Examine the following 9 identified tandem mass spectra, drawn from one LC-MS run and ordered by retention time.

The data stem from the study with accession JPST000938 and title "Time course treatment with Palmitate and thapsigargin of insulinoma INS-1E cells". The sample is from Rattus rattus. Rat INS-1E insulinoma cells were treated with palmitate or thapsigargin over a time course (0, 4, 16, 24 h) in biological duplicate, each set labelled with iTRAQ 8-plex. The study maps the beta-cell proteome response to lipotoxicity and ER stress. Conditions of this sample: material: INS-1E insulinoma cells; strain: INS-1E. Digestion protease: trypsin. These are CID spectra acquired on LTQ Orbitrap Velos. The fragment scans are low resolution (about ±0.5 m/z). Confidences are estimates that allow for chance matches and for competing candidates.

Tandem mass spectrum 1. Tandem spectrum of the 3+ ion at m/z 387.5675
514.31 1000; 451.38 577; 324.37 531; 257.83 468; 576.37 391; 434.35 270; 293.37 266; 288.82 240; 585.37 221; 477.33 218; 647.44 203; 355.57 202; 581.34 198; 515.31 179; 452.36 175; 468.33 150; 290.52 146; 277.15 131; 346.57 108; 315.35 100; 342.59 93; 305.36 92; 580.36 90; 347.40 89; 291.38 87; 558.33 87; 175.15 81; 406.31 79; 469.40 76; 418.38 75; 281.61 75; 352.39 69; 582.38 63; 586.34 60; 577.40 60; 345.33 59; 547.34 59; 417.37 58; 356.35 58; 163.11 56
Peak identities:
175.15 y1+
257.83 y4++
293.37 y5++
315.35 b4-H2O++
324.37 b4++
342.59 y6++
406.31 b1+
417.37 y3+
477.33 b2+
514.31 y4+
515.31 y4+ M+1
558.33 b3-H2O+
576.37 b3+
577.40 b3+ M+1
585.37 y5+
586.34 y5+ M+1
647.44 b4+
Putative IDs:
#1 [+304.2054]-TAVAPIER (0.99)

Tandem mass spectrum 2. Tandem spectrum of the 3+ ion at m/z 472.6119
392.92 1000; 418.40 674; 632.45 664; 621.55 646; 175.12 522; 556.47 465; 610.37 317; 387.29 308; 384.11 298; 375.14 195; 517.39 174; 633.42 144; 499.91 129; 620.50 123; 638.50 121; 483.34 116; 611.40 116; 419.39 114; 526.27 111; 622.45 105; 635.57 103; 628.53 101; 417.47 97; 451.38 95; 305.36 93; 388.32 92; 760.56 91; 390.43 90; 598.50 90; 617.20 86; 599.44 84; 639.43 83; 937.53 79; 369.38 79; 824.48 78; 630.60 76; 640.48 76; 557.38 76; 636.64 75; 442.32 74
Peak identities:
175.12 y1+
369.38 y3-H2O+
387.29 y3+
388.32 y3+ M+1
390.43 a1+
392.92 y6++
418.40 b1+
419.39 b1+ M+1
499.91 y8++
517.39 b2+
621.55 b8++
632.45 b3+
633.42 b3+ M+1
760.56 b4+
Putative IDs:
#1 [+304.2054]-IVDQIRPDR (0.85)
#2 something unlisted (0.15)

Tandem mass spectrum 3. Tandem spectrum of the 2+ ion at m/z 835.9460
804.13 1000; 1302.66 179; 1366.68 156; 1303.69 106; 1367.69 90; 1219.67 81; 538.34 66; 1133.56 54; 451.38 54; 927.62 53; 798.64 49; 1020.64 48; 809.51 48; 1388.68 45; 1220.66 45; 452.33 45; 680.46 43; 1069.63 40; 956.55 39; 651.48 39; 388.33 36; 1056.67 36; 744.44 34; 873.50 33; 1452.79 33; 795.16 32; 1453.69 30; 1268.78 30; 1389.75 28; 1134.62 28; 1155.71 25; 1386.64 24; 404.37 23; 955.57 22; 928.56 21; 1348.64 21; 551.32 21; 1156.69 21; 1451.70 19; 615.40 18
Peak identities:
451.38 y1+
452.33 b1+
538.34 y2+
615.40 b2+
651.48 y3+
744.44 b3+
798.64 y4+
873.50 b4+
927.62 y5+
928.56 y5+ M+1
1020.64 b5+
1056.67 y6+
1133.56 b6+
1134.62 b6+ M+1
1219.67 y7+
1220.66 b7+
Putative IDs:
#1 [+304.2054]-M[+15.9949]YEEFLSK[+304.2054] (0.99)

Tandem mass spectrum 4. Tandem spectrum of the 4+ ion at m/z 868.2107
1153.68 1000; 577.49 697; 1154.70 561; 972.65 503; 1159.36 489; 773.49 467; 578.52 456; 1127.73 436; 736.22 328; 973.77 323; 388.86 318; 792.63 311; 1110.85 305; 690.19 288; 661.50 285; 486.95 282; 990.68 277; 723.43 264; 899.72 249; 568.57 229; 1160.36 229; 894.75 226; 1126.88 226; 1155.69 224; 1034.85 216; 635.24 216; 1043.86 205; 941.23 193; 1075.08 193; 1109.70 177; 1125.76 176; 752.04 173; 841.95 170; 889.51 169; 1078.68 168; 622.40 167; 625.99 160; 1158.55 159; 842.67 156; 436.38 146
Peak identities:
388.86 b4++
436.38 y3+
577.49 b7++
622.40 y5+
625.99 b8++
661.50 b3+
690.19 b10++
723.43 y6+
736.22 y10++
773.49 y18+++
792.63 y11++
841.95 y12++
889.51 b5+
894.75 b13++
899.72 y13++
972.65 b6-H2O+
973.77 b6-H2O+ M+1
990.68 b6+
1075.08 y16++
1110.85 y17++
1125.76 a7+
1153.68 b7+
1154.70 b7+ M+1
1155.69 y7+
1159.36 y18++
Putative IDs:
#1 [+304.2054]-VRTDITYPAGFM[+15.9949]DVISIDK[+304.2054]TGENFR (0.99)

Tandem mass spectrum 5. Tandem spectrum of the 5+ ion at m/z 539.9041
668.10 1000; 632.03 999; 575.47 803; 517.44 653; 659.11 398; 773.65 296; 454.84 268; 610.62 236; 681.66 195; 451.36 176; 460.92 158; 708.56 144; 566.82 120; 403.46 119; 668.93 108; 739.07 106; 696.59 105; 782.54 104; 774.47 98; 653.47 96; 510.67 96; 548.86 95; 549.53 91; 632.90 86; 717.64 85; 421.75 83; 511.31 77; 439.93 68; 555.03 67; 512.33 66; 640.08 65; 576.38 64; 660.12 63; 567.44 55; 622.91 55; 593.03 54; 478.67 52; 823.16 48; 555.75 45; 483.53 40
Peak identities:
403.46 y4++
451.36 y1+
460.92 y5++
517.44 y6++
575.47 b8++
610.62 y8++
622.91 b9-H2O++
632.03 b9++
659.11 y9-H2O++
668.10 y9++
681.66 b10++
717.64 y10++
739.07 b11++
782.54 b12++
Putative IDs:
#1 [+304.2054]-GHYTEGAELVDSVLDVVRK[+304.2054] (0.99)

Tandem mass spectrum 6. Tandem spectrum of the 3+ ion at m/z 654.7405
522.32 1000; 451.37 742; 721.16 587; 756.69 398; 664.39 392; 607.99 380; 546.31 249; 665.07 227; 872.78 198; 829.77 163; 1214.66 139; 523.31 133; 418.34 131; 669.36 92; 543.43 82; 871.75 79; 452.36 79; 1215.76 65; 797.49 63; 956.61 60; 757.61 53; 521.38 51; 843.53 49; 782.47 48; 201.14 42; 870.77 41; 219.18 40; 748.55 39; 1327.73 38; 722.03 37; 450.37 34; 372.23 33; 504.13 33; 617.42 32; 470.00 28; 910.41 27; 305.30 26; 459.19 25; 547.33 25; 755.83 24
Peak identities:
418.34 b1+
451.37 y1+
452.36 y1+ M+1
470.00 b6-H2O++
522.32 y2+
523.31 y2+ M+1
543.43 b7++
546.31 b2+
547.33 b2+ M+1
607.99 b8++
617.42 y3-H2O+
664.39 b9++
721.16 b10++
748.55 y4+
756.69 b11++
843.53 b5+
956.61 b6+
1214.66 b8+
1215.76 b8+ M+1
1327.73 b9+
Putative IDs:
#1 [+304.2054]-IQPLSLEELLAK[+304.2054] (0.99)

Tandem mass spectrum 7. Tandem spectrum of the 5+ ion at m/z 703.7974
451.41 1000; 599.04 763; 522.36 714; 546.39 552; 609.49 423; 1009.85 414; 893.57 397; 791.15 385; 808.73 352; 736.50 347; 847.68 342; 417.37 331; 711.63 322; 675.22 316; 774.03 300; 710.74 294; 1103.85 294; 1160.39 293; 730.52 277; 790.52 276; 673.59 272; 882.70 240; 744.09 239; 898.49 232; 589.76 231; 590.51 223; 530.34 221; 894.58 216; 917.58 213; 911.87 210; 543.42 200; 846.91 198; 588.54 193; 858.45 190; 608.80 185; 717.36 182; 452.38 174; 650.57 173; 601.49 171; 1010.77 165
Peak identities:
451.41 y1+
452.38 y1+ M+1
522.36 y2+
590.51 a3+
599.04 y8++
609.49 y3+
710.74 y4+
744.09 b8++
808.73 b9++
882.70 b5+
917.58 b11++
1009.85 b13-H2O++
1103.85 b15++
1160.39 b16++
Putative IDs:
#1 [+304.2054]-VVDYTTAK[+304.2054]EFADSLGIPFLETSAK[+304.2054] (0.90)

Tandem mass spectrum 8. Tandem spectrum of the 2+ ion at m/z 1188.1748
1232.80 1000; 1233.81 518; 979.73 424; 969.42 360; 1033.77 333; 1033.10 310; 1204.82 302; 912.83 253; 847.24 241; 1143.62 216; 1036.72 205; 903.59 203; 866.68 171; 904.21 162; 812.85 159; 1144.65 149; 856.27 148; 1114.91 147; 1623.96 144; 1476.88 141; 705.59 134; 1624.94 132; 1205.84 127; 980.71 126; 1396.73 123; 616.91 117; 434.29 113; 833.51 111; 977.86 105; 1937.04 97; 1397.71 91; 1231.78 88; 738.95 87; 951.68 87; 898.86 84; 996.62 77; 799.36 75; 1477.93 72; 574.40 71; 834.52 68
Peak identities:
434.29 b1+
738.95 b8++
856.27 b10++
866.68 b2+
912.83 b11++
951.68 a3+
969.42 b12++
979.73 b3+
980.71 b3+ M+1
1033.10 b13++
1036.72 b4+
1114.91 b14++
1143.62 y9+
1144.65 y9+ M+1
1204.82 a6+
1232.80 b6+
1233.81 b6+ M+1
1396.73 y12+
1397.71 y12+ M+1
1476.88 b8+
1477.93 b8+ M+1
1623.96 b9+
1624.94 b9+ M+1
Putative IDs:
#1 [+304.2054]-EK[+304.2054]LGPVPFFSLLQYE (0.99)

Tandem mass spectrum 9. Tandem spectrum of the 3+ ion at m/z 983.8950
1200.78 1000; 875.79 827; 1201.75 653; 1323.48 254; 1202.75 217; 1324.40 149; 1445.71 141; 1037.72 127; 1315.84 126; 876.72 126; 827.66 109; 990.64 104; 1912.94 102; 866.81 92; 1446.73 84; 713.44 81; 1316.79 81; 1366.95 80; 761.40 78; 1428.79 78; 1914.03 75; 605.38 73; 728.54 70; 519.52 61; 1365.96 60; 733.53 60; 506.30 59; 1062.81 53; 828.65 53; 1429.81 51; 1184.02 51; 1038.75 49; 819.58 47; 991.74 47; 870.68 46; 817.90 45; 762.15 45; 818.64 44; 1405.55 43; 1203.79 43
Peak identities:
506.30 b2+
519.52 b4++
605.38 b3+
728.54 y6+
761.40 b9++
817.90 b10++
827.66 y7+
828.65 y7+ M+1
866.81 b11-H2O++
875.79 b11++
990.64 y8+
991.74 y8+ M+1
1037.72 b4+
1038.75 b4+ M+1
1200.78 y10+
1201.75 y10+ M+1
1315.84 y11+
1316.79 y11+ M+1
1428.79 y12+
1429.81 y12+ M+1
1912.94 y17+
1914.03 y17+ M+1
Putative IDs:
#1 [+304.2054]-SNVK[+304.2054]PNSGELDPLYVVEVLLR (0.90)